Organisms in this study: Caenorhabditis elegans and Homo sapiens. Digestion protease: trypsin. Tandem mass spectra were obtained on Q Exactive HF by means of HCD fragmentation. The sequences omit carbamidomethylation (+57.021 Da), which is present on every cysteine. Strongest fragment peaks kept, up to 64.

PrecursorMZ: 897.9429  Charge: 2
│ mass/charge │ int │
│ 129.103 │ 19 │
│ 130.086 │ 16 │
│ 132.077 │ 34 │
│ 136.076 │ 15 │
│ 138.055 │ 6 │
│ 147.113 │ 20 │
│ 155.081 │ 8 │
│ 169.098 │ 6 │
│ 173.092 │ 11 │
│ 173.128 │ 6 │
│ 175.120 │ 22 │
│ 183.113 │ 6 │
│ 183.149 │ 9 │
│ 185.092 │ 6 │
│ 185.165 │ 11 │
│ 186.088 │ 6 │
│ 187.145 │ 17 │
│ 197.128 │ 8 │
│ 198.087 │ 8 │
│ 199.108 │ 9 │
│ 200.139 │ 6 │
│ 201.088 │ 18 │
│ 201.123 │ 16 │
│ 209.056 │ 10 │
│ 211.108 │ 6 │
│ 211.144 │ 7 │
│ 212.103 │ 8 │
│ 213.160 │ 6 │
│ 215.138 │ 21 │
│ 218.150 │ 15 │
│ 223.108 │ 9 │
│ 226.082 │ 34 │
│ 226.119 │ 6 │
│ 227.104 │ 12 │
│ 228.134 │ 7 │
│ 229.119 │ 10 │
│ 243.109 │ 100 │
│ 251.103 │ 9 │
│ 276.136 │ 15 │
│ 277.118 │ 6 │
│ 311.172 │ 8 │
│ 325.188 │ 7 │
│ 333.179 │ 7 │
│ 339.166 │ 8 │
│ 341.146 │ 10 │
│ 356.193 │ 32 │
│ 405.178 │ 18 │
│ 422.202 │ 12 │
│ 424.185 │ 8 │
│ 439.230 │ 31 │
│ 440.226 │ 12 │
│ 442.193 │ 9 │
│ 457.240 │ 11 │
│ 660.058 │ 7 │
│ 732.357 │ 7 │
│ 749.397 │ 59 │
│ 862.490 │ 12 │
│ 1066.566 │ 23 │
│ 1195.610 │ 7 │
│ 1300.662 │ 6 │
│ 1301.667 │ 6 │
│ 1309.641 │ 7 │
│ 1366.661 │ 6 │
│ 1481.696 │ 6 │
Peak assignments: 175.120 is y1; 749.397 is y6; 862.490 is y7; 1066.566 is y9; 1195.610 is y10; 1309.641 is y11; 1366.661 is y12; 1481.696 is y13; 201.088 is b2; 732.357 is y6-NH3; 173.092 is a2; 136.076 is imm(Y)
Proposed peptide: AELDGNEGFIPSNYIR
Reliability: 99%
Molecular formula: C79H119N21O27
Mass error: +7.1 ppm
Matched intensity: 22%
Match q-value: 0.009
Source protein: Sex muscle abnormal protein 5 (sem-5, P29355)
Taxon: Caenorhabditis elegans
Observed mass: 1793.871 Da
Order not fixed by the main ion series: A1-E2, G8-F9, P11-I15